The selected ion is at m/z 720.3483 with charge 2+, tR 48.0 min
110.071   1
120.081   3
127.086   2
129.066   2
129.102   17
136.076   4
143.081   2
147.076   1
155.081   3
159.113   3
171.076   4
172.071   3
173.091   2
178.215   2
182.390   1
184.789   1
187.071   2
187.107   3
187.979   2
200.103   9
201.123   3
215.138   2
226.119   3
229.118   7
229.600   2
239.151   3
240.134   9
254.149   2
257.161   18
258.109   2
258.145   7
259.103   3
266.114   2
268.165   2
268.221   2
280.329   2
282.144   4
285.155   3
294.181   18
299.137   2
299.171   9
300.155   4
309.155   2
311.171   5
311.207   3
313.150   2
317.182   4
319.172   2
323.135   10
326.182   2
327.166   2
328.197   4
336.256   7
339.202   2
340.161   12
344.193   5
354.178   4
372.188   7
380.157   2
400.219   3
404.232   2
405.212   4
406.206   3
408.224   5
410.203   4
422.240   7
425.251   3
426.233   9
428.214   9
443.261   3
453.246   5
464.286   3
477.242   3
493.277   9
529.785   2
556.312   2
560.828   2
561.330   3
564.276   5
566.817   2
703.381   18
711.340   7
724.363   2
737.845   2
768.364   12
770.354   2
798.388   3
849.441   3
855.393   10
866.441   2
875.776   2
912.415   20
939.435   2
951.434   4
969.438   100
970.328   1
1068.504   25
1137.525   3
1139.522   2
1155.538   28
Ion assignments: y3 (319.17), y4 (406.21), y5 (477.24), y6 (564.28), y7 (711.34), y8 (768.36), y9 (855.39), y10 (912.42), y11 (969.44), y12 (1068.50), y13 (1155.54), b3 (172.07), b4 (285.16), b5 (372.19), y11-H2O (951.43), y13-H2O (1137.53), b5-H2O (354.18), b6-H2O (453.25), a4 (257.16), a5 (344.19), internal SV-CO (159.11), internal SV (187.11), internal LS (201.12), internal GLS-H2O (240.13), internal GLS (258.15), internal GGSG (259.10), Imm-F (120.08)
Candidate peptides:
- GGGLSVGGSGFSASSGR (99%)
Chemical formula: C58H94N20O23; Monoisotopic mass: 1438.6801 Da; Protein: Keratin, type II cytoskeletal 5 (KRT5, P13647); Residues: 543-559; Neutral mass: 1438.682 Da

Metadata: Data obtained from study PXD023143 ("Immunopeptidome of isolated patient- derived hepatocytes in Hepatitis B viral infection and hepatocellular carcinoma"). The sample was sourced from Homo sapiens. Sample conditions: extract: HLA-I bound peptides (immunoprecipitation). No protease digestion was performed before the peptides were measured. How were the spectra acquired? On Orbitrap Fusion Lumos, using HCD.